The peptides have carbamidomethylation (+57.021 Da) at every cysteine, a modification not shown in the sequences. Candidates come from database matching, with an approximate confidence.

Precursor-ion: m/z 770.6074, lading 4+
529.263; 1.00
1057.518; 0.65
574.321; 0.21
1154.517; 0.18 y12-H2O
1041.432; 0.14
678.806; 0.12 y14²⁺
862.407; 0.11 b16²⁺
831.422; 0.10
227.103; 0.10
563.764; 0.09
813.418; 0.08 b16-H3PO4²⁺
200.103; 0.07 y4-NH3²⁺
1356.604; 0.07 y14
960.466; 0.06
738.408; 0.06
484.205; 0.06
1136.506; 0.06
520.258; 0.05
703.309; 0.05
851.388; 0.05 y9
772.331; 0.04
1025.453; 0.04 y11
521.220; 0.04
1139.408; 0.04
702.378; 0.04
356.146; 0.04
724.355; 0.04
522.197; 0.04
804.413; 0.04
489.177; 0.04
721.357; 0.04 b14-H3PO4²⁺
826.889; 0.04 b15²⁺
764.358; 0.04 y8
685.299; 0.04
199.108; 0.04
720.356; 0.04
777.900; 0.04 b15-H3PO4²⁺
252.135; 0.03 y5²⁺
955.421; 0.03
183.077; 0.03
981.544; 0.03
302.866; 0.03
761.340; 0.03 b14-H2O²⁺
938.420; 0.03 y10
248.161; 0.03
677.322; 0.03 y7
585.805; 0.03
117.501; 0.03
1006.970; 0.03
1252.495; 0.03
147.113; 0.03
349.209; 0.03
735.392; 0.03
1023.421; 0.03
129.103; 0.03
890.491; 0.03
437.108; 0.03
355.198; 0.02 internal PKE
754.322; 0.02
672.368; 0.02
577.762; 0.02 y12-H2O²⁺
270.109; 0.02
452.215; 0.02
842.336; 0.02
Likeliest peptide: S[+79.9663]SPKEELHPAAPSQLAPSFSSSSSSSSGPR
Estimated confidence: 35%
Could also be: SSPKEELHPAAPS[+79.9663]QLAPSFSSSSSSSSGPR (30%); SS[+79.9663]PKEELHPAAPSQLAPSFSSSSSSSSGPR (25%)
The site of the modification is ambiguous.
Organism: Homo sapiens; Neutral mass: 3078.400 Da

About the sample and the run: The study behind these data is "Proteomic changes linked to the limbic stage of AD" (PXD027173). Derived from Homo sapiens. Postmortem brain regions affected in the limbic stage of Alzheimer's disease (Braak III-IV) were compared with control brains by global proteomics, acetylation stoichiometry and phosphoproteomics. The regions are total hippocampus, CA1, entorhinal cortex and perirhinal cortex. Only 7 runs are deposited here, all from Alzheimer's disease tissue, mostly phosphoproteome runs. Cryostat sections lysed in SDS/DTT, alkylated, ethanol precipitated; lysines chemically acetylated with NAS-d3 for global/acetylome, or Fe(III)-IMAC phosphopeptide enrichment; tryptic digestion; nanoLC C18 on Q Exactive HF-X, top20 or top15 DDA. Sample conditions: material: brain tissue, entorhinal cortex; clinical group: Alzheimer's disease (Braak stage III-IV); extract: Fe(III)-IMAC phosphopeptide enrichment. The peptides result from digestion with trypsin. The fragments were produced by HCD.